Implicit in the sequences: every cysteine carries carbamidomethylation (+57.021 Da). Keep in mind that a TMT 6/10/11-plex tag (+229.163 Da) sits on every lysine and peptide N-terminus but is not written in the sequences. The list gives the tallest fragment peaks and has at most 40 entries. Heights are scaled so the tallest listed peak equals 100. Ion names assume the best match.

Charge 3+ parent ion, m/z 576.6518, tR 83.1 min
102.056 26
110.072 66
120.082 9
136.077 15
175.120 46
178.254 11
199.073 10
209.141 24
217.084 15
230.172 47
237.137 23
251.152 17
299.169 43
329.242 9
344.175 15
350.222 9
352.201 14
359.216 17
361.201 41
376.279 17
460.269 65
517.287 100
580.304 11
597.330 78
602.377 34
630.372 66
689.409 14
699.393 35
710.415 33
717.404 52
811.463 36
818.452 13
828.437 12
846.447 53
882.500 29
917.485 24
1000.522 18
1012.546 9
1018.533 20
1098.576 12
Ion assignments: y1 +R = 175.120, y2 +W = 361.201, y4 +HV = 597.330, y4^2 = 299.169, y5 +L = 710.415, y6 +T = 811.463, y7 +A = 882.500, y9 +SE = 1098.576, b1 +E = 359.216, b2 +T = 460.269, b3 +G = 517.287, b4 +L = 630.372, b5 +S = 717.404, b6 +E = 846.447, b7 +A = 917.485, b8 +T = 1018.533, y2-NH3 = 344.175, y4-NH3 = 580.304, b5-H2O = 699.393, b6-H2O = 828.437, b8-H2O = 1000.522, a4 = 602.377, a5 = 689.409, a6 = 818.452, int. SE-H2O = 199.073, int. HV-CO = 209.141, int. SE = 217.084, int. HV = 237.137, int. LH = 251.152, int. LHV = 350.222, int. TLH = 352.201, Imm-E = 102.056, Imm-H = 110.072, cleaved tag = 230.172
Proposed peptide: ETGLSEATLHVWR
Assignment confidence: 0.99
Runners-up: none close
Modifications: only the fixed ones; Precursor error: +7.5 ppm; Explained intensity: 94%; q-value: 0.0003; Organism: Desulfitobacterium hafniense

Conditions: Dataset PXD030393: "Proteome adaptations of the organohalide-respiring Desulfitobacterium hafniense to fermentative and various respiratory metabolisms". In terms of species, the sample is from Desulfitobacterium hafniense DCB-2. Recorded for this sample: strain: DCB-2; material: cells; extract: OFF-Gel peptide fraction; fraction: 05. The enzyme used for digestion was trypsin. These are HCD spectra acquired on Orbitrap Fusion Lumos.